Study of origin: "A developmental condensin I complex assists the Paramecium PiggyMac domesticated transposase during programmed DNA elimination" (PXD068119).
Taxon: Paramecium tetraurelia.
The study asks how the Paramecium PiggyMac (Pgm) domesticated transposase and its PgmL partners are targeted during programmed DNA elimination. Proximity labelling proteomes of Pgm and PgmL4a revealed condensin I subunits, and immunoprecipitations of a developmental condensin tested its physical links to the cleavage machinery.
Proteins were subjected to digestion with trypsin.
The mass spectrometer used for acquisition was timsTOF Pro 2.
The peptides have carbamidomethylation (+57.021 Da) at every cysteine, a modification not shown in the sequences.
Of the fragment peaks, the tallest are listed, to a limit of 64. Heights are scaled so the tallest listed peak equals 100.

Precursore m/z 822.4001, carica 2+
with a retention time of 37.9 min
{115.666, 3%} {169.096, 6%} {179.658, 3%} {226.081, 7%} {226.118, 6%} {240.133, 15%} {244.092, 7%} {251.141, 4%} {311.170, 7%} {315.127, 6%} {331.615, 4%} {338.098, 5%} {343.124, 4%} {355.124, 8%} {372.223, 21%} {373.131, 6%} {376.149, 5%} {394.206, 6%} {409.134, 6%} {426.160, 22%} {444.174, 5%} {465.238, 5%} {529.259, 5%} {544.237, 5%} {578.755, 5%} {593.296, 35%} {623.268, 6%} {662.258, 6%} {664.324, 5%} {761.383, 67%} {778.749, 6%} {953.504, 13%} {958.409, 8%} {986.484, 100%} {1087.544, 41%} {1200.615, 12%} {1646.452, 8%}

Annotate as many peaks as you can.
m/z 593.296: y5
m/z 664.324: y6 +A
m/z 761.383: y7 +P
m/z 986.484: y9 +PQ
m/z 1087.544: y10 +T
m/z 1200.615: y11 +L
m/z 244.092: b2 +EN
m/z 373.131: b3 +E
m/z 444.174: b4 +A
m/z 226.081: b2-H2O
m/z 355.124: b3-H2O
m/z 426.160: b4-H2O
m/z 169.096: int PA
m/z 226.118: int PQ
m/z 315.127: int NEA
m/z 376.149: int PYD
m/z 394.206: int PQPA
m/z 544.237: int PAPYD

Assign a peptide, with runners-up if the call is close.
#1 ENEALTPQPAPYDAK | high